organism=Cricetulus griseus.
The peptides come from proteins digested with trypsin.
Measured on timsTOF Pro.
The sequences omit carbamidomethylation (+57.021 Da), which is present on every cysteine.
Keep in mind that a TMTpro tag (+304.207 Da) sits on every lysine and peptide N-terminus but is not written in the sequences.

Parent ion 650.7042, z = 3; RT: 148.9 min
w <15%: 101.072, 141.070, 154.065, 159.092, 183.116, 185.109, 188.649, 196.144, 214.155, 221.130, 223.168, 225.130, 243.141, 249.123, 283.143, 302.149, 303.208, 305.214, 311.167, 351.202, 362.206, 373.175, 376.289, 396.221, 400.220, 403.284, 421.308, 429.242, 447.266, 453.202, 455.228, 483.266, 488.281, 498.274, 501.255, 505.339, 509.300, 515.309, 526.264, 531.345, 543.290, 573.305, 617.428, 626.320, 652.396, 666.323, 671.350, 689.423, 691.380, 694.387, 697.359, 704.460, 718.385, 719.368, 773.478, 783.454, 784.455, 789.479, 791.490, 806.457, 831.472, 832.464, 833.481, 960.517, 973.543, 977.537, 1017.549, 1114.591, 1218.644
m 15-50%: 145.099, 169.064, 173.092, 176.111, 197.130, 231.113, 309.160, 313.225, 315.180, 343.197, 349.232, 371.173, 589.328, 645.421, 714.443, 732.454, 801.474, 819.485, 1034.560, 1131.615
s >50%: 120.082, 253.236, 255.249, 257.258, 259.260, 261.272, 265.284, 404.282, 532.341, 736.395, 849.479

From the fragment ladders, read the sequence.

Given a precursor m/z of 650.7042 and a charge of 3+, the neutral mass equals 1949.091 Da.

Reading from the C-terminal end, the y series starts at water plus a proton (19.018):
y 488.281: +469.263 = a gap, not read here
y 589.328: +101.047 = T
y 736.395: +147.067 = F
y 849.479: +113.084 = L/I
y 977.537: +128.058 = Q
y 1034.560: +57.023 = G
y 1131.615: +97.055 = P
y 1218.644: +87.029 = S
From the final y ion to the whole peptide (MH+): 731.45 = a gap, not read here

b ladder, starting at 1.007 for a proton, read from the N-terminus:
b1 404.282: +403.275 = V with the terminal +304.21
b2 532.341: +128.059 = Q
b3 645.421: +113.080 = L/I
b4 732.454: +87.033 = S
b5 819.485: +87.031 = S

Reading, N- to C-terminus: VQLSSPGQLFT(469.263 Da) (unresolved stretches are given as masses). Leu and Ile weigh the same, so both are written L.

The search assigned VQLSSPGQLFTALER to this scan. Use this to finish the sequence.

The gap of 469.263 is ALER, calculated 469.265.
Total: 1949.091 Da calculated, 1949.091 Da from the precursor.

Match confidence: 99%
Peak identities:
101.072: imm Q
120.082: imm F
173.092: int(TA)
231.113: int(FT-H2O)
249.123: int(FT)
305.214: intact tag
362.206: int(LFT)
376.289: a1
396.221: int(PGQL)
400.220: y3-NH3
404.282: b1
488.281: y4
515.309: b2-NH3
532.341: b2
543.290: int(PGQLF)
589.328: y5
617.428: a3
645.421: b3
704.460: a4
714.443: b4-H2O
718.385: y6-H2O
719.368: y6-NH3
732.454: b4
736.395: y6
791.490: a5
801.474: b5-H2O
819.485: b5
831.472: y7-H2O
849.479: y7
960.517: y8-NH3
977.537: y8
1034.560: y9
1114.591: y10-NH3
1131.615: y10
1218.644: y11